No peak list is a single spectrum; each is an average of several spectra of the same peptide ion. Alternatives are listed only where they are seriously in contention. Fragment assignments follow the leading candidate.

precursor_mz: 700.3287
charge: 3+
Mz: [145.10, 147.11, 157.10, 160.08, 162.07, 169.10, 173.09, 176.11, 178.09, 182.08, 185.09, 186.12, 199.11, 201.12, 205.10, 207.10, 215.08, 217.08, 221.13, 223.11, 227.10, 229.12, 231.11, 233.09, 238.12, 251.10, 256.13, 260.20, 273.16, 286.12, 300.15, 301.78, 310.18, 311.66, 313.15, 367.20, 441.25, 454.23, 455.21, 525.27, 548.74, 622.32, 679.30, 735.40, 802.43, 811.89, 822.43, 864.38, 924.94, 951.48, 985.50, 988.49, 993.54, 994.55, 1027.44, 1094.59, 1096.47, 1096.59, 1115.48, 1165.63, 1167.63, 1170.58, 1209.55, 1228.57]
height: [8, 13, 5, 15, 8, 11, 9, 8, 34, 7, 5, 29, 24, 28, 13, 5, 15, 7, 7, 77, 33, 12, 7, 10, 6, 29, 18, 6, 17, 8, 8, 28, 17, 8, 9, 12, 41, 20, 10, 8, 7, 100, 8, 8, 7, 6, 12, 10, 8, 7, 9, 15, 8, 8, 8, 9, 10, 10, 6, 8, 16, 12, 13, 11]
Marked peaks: 182.08 y1 +Y | 310.18 y2 +K | 367.20 y3 +G | 454.23 y4 +S | 525.27 y5 +A | 622.32 y6 +P | 311.66 y6++ | 735.40 y7 +L | 822.43 y8 +S | 985.50 y9 +Y | 1170.58 y11 +GQ | 811.89 y15++ | 924.94 y17++ +PE | 251.10 b2 +YS | 233.09 b2-H2O | 1096.47 b10-H2O | 548.74 b10-H2O++ | 223.11 a2 | 238.12 int(PAS-H2O) | 256.13 int(PAS) | 273.16 int(SGK) | 313.15 int(PASG) | 441.25 int(PASGK) | 455.21 int(PELD) | 679.30 int(PELDSH)
Sequence: YSPELDSHGQYSLPASGKY (confidence 0.99)
Modifications: none
Matched intensity: 49%
Backbone bonds with an ion: 12 of 18
Organism: Escherichia coli
Stretches of unproven order: Y1-S2, P3-E4, L5-H8, G9-Q10

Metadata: The sample analysed here came from Escherichia coli. Fragmentation method: HCD.